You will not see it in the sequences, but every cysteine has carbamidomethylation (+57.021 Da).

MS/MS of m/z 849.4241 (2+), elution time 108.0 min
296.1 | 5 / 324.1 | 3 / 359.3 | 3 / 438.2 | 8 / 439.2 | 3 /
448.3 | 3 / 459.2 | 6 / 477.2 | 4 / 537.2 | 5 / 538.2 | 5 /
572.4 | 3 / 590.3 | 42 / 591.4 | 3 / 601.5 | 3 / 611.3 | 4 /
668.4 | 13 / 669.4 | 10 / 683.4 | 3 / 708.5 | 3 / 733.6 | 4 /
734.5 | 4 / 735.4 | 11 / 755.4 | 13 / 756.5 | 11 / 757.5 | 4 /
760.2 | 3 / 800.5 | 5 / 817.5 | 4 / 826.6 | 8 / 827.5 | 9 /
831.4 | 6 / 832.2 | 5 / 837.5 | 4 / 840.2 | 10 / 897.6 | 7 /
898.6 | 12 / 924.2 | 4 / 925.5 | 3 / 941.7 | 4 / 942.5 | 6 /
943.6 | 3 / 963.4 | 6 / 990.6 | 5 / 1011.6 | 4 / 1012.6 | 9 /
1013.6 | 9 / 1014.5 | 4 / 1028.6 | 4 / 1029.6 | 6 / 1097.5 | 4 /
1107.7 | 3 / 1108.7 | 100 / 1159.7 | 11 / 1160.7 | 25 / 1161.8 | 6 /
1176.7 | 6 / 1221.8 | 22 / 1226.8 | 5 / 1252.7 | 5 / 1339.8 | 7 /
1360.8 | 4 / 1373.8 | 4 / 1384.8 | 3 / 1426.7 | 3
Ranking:
1. DPTYLPIYGSSELSR (90%)
PTMs: none; Chemical formula: C76H116N18O26; Theoretical neutral mass: 1696.8308 Da; Mass error: +1.7 ppm; Bond coverage: 7 of 14; Neutral mass: 1696.834 Da
Fragment assignments: 296.1 [b(3)-H2O] | 459.2 [b(4)-H2O] | 477.2 [b(4)] | 572.4 [b(5)-H2O] | 590.3 [b(5)] | 735.4 [y(7)] | 800.5 [b(7)] | 840.2 [parent-H2O 2+] | 898.6 [y(8)] | 963.4 [b(8)] | 1011.6 [y(9)] | 1107.7 [b(10)] | 1108.7 [y(10)] | 1176.7 [b(11)-H2O] | 1221.8 [y(11)] | 1384.8 [y(12)]

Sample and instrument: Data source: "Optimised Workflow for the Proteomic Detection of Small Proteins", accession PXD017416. The sample originates from Bacillus subtilis subsp. subtilis str. 168. Conditions of this sample: strain: 168 trp+; material: cells; extract: trypsin digest; method: LTQ Orbitrap Elite, CID. Enzyme: trypsin. How were the ions fragmented? By CID. Fragments were measured at unit resolution, so match them within 0.5 m/z.